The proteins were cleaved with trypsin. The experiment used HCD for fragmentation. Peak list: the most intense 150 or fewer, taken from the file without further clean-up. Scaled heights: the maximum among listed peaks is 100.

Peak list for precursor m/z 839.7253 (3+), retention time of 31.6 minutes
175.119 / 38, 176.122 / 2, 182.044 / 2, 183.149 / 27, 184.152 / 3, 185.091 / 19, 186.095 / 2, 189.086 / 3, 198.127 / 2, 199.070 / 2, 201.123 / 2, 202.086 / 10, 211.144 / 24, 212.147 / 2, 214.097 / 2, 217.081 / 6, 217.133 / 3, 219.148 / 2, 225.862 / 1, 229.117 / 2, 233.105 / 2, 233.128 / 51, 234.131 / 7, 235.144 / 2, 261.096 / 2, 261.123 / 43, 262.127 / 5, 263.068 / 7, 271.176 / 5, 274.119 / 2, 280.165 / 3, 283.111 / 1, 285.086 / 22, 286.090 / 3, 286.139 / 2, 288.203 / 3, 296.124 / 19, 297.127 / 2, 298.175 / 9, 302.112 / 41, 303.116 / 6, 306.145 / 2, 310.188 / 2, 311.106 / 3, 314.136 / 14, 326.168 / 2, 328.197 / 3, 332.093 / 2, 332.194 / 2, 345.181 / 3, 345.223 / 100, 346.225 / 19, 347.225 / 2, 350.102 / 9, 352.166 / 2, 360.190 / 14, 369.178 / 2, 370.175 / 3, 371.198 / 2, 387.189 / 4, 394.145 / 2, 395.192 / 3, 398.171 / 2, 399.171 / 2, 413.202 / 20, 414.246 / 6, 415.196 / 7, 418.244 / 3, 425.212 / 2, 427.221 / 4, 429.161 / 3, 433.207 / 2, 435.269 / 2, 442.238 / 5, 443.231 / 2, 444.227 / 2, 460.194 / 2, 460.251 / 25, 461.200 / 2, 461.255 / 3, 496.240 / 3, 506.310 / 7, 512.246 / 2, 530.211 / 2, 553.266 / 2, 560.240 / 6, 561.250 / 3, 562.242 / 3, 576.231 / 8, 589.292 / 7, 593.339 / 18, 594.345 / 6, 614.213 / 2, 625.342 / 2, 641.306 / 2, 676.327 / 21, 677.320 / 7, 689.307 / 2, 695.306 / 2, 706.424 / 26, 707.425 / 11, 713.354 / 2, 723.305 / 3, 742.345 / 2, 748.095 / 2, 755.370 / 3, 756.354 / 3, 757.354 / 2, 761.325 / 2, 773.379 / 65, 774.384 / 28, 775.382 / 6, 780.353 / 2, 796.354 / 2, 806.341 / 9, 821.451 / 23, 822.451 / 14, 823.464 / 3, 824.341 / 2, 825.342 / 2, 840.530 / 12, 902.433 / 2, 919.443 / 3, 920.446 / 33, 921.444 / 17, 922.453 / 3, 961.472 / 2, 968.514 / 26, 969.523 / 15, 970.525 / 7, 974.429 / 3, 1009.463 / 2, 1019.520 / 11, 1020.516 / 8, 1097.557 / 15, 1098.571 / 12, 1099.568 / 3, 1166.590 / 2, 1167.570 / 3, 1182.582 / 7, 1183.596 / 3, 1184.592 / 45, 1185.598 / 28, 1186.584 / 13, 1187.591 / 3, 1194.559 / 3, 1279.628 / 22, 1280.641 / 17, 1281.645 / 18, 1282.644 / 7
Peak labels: 175.119: y1+, 288.203: y2+, 345.223: y3+, 460.251: y4+, 589.292: y5+, 676.327: y6+, 773.379: y7+, 387.189: y7++, 920.446: y8+, 1019.520: y9+, 1182.582: y10+, 1279.628: y11+, 302.112: b2+, 415.196: b3+, 512.246: b4+, 974.429: b8+, 271.176: y2-NH3+, 328.197: y3-NH3+, 442.238: y4-H2O+, 755.370: y7-H2O+, 756.354: y7-NH3+, 902.433: y8-H2O+, 274.119: a2+, 280.165: int PLS-H2O, 286.139: int N[Deamidated]GL, 296.124: int PSE-H2O, 298.175: int PLS, 314.136: int PSE, 326.168: int DLP, 332.093: int SDM[Oxidation]-H2O, 350.102: int SDM[Oxidation], 360.190: int PYV, 413.202: int PLSD, 429.161: int PSEN[Deamidated], 461.200: int FPSE, 560.240: int PLSDM[Oxidation], 723.305: int PLSDM[Oxidation]Y, 176.122: y1+ isotope, 297.127: int PSE-H2O isotope, 303.116: b2+ isotope, 346.225: y3+ isotope, 347.225: y3+ 2nd isotope, 461.255: y4+ isotope, 757.354: y7-NH3+ isotope, 774.384: y7+ isotope, 775.382: y7+ 2nd isotope, 921.444: y8+ isotope, 922.453: y8+ 2nd isotope, 1020.516: y9+ isotope, 1280.641: y11+ isotope, 1281.645: y11+ 2nd isotope, 1282.644: y11+ 3rd isotope
Match: WDLPLSDM[Oxidation]YTPYVFPSEN[Deamidated]GLR, probability 99%
Modifications: oxidation on M8 and deamidation on N18
Molecular formula: C116H165N25O36S
Explained intensity: 49%
Neutral mass: 2516.154 Da
Residues whose order the peaks leave open: W1-D2, L5-M8, Y9-T10